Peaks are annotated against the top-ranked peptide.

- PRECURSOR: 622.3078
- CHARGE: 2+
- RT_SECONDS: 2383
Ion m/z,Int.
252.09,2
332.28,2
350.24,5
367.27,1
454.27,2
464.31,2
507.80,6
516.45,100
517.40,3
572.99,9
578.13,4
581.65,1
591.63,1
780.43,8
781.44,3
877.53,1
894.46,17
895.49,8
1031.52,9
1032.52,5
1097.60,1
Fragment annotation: 332.28 [b3-H2O], 367.27 [y3], 454.27 [y4], 464.31 [b4], 516.45 [y8 2+], 572.99 [y9 2+], 780.43 [y6], 781.44 [y6 isotope], 894.46 [y7], 895.49 [y7 isotope], 1031.52 [y8], 1032.52 [y8 isotope], 1097.60 [b9]
Plausible peptides: {"VIHNYYSGYK": "99%"}
Modifications: none | Formula: C59H82N14O16 | Calculated mass: 1242.6033 Da | Matched intensity: 88% | Cleavages seen: 7 of 9 | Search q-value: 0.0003 | Neutral mass: 1242.601 Da

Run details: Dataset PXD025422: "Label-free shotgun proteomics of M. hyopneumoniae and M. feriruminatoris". Organisms in this study: Mesomycoplasma hyopneumoniae 232 and Mycoplasma feriruminatoris. Sample details: strain: 232; material: cells; medium: Hayflick medium without glucose with 0.5% sodium pyruvate; time: 48 h growth. Protein digestion was performed with trypsin. Instrument: LTQ Orbitrap Velos; fragmentation: CID. Fragment tolerance: 0.5 m/z.